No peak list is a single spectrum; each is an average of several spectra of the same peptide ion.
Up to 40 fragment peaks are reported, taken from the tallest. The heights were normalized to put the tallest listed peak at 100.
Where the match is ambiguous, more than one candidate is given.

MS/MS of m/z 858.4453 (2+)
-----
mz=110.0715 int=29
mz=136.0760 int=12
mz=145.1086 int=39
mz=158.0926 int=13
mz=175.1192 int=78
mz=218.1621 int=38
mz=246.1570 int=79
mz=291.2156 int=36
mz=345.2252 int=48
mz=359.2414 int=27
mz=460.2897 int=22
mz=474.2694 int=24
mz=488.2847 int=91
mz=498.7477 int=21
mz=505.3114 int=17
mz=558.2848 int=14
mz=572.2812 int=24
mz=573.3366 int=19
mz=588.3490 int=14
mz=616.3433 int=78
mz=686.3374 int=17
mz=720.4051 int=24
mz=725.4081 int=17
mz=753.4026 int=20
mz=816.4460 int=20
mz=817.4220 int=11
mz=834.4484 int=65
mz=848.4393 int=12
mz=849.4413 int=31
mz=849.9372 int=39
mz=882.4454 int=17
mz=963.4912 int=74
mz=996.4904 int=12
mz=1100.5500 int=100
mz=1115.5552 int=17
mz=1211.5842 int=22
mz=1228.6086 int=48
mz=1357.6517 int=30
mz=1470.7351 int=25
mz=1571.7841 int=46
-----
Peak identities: 175.1192 [y1 +R]; 345.2252 [y3 +VA]; 474.2694 [y4 +E]; 573.3366 [y5 +V]; 720.4051 [y6 +F]; 834.4484 [y7 +N]; 963.4912 [y8 +E]; 1100.5500 [y9 +H]; 1228.6086 [y10 +Q]; 1357.6517 [y11 +E]; 246.1570 [b1 +(+144.10)-T]; 359.2414 [b2 +L]; 488.2847 [b3 +E]; 616.3433 [b4 +Q]; 753.4026 [b5 +H]; 882.4454 [b6 +E]; 996.4904 [b7 +N]; 498.7477 [b7 2+]; 572.2812 [b8 2+ +F]; 686.3374 [b10 2+ +VE]; 1470.7351 [b11 +V]; 158.0926 [y1-NH3]; 817.4220 [y7-NH3]; 1211.5842 [y10-NH3]; 218.1621 [a1]; 460.2897 [a3]; 588.3490 [a4]; 725.4081 [a5]; 849.4413 [precursor-H2O 2+]; 849.9372 [precursor-NH3 2+]; 110.0715 [Imm-H]; 145.1086 [cleaved tag]
Leading candidate: (+144.10)-TLEQHENFVEVAR, probability 99%
Molecular formula: C72[13C]3H118N21[15N]O24
Bonds covered: 12 of 12

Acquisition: Source organism: Plasmodium falciparum. Frag. method: HCD.